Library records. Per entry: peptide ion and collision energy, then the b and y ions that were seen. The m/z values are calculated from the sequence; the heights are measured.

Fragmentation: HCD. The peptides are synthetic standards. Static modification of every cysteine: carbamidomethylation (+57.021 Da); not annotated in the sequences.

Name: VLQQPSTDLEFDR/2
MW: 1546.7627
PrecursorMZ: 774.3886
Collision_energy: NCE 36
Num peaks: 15
175.119 220 y1
213.160 150 b2
290.146 30 y2
341.218 160 b3
437.214 120 y3
469.277 20 b4
540.254 30 y9^2
566.257 60 y4
679.341 290 y5
794.368 80 y6
895.416 60 y7
982.448 120 y8
1079.500 999 y9
1207.559 90 y10
1335.618 40 y11

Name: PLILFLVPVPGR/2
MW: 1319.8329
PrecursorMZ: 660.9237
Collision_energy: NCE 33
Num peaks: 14
175.119 150 y1
211.144 999 b2
324.228 649 b3
329.193 130 y3
437.312 160 b4
525.314 829 y5
584.381 140 b5
624.383 400 y6
697.465 90 b6
737.467 490 y7
884.535 699 y8
997.619 579 y9
1110.703 280 y10
1223.787 20 y11

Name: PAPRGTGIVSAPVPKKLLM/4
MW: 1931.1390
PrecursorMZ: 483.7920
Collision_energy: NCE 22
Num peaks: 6
169.097 125 b2
365.238 250 y6^2
504.285 500 b11^2
588.690 999 y17^3
612.369 125 y18^3
729.469 250 y6

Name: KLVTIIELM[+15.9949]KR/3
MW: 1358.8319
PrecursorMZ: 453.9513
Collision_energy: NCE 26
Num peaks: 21
175.119 80 y1
242.186 80 b2
282.170 240 y4^2
303.214 80 y2
341.255 80 b3
346.692 160 y5^2
403.234 320 y6^2
442.302 120 b4
450.249 240 y3
459.776 200 y7^2
510.300 519 y8^2
555.386 519 b5
559.834 999 y9^2
563.333 320 y4
616.376 759 y10^2
668.471 120 b6
692.376 480 y5
797.513 80 b7
805.460 200 y6
918.544 40 y7
1019.592 80 y8

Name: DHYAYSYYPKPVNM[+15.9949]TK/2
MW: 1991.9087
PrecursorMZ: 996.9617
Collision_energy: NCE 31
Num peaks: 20
248.160 20 y2
253.093 999 b2
395.196 50 y3
416.156 779 b3
487.194 619 b4
509.239 80 y4
650.257 320 b5
705.360 390 y6
737.289 130 b6
833.455 20 y7
870.919 70 y14^2
900.352 100 b7
930.508 470 y8
939.448 80 y15^2
1063.416 220 b8
1093.571 150 y9
1256.634 100 y10
1343.666 150 y11
1506.730 70 y12
1577.767 60 y13

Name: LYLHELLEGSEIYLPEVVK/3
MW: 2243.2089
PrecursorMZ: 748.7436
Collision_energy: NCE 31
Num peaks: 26
147.113 150 y1
173.128 30 y3^2
246.181 70 y2
277.155 130 b2
286.176 50 y5^2
345.250 80 y3
506.279 60 b8^2
527.298 60 b4
534.790 30 b9^2
571.345 999 y5
642.827 40 b11^2
656.340 200 b5
684.429 440 y6
769.424 320 b6
847.492 889 y7
859.467 40 y15^2
882.508 270 b7
960.576 260 y8
1011.551 210 b8
1068.572 160 b9
1089.619 70 y9
1155.604 90 b10
1233.672 30 y11
1284.647 240 b11
1397.731 70 b12
1560.794 40 b13

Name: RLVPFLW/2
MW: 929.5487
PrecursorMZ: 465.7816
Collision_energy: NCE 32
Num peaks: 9
205.097 539 y1
233.660 10 b4^2
270.192 30 b2
318.181 120 y2
369.261 330 b3
466.314 40 b4
562.302 10 y4
613.382 999 b5
726.466 649 b6

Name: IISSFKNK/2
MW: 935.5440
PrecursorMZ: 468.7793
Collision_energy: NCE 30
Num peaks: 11
147.113 40 y1
227.175 190 b2
261.156 90 y2
314.207 20 b3
355.695 70 y6^2
389.251 60 y3
412.237 70 y7^2
536.319 60 y4
623.351 90 y5
710.383 999 y6
823.467 180 y7

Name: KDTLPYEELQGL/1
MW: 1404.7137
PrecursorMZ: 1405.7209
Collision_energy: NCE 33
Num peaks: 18
132.102 21 y1
244.129 351 b2
317.182 128 y3
345.177 64 b3
430.266 244 y4
458.261 383 b4
555.314 74 b5
559.309 42 y5
688.351 53 y6
718.377 223 b6
847.420 404 b7
851.415 21 y7
948.467 999 y8
976.462 584 b8
1061.551 287 y9
1089.546 436 b9
1217.605 319 b10
1274.626 64 b11